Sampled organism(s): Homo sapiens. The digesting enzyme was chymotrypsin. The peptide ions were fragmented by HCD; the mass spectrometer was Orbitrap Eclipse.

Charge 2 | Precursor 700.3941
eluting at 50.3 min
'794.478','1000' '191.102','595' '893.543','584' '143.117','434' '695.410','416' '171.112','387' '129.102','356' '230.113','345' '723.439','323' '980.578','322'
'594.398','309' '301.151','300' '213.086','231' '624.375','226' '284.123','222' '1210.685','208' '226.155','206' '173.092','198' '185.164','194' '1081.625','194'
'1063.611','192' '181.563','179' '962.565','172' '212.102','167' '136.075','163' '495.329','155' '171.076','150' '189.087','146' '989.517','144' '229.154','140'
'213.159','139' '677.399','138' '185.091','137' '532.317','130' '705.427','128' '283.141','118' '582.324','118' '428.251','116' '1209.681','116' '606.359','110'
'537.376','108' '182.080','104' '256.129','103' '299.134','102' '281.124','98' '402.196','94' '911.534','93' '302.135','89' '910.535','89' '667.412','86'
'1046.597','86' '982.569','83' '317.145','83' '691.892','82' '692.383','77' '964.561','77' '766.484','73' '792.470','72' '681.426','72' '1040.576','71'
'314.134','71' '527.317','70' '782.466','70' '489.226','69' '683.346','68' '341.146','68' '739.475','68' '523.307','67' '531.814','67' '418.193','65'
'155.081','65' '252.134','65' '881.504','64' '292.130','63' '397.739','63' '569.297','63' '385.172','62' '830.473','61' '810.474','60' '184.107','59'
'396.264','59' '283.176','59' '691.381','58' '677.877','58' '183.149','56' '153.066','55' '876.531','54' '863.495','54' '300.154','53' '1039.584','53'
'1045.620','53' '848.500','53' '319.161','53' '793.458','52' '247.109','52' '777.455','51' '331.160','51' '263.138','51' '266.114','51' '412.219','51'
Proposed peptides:
#1 AVEGPKLVVSTQTA (prob. 0.99)
Theoretical neutral mass: 1398.7718 Da | Share of listed intensity explained: 58% | Cleavages seen: 9 of 13 | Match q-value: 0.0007 | Source protein: Albumin (ALB, P02769) | Taxon: Bos taurus | Precursor neutral mass: 1398.774 Da | Termini: one end was not made by the enzyme | Residues the ladder does not order: A1-V2, G4-K6, T13-A14
Fragment annotation:
143.117  a2
155.081  int GP
171.076  int ST-H2O
171.112  b2
173.092  y2-H2O
185.164  int LV-CO
189.087  int ST
191.102  y2
212.102  int TQ-H2O
213.159  int LV
226.155  int PK
230.113  int TQ
266.114  int EGP-H2O
283.176  int GPK
284.123  int EGP
299.134  int STQ-H2O
300.154  b3
301.151  y3-H2O
302.135  y3-NH3
317.145  int STQ
319.161  y3
331.160  int TQT
397.739  b8++
402.196  y4-H2O
412.219  int EGPK
418.193  int STQT
489.226  y5-H2O
532.317  b11-H2O++
537.376  int PKLVV
582.324  b6
667.412  a7
677.399  b7-H2O
691.381  precursor-H2O++
695.410  b7
766.484  a8
777.455  b8-NH3
794.478  b8
893.543  b9
962.565  b10-H2O
980.578  b10
1063.611  b11-H2O
1081.625  b11
1209.681  b12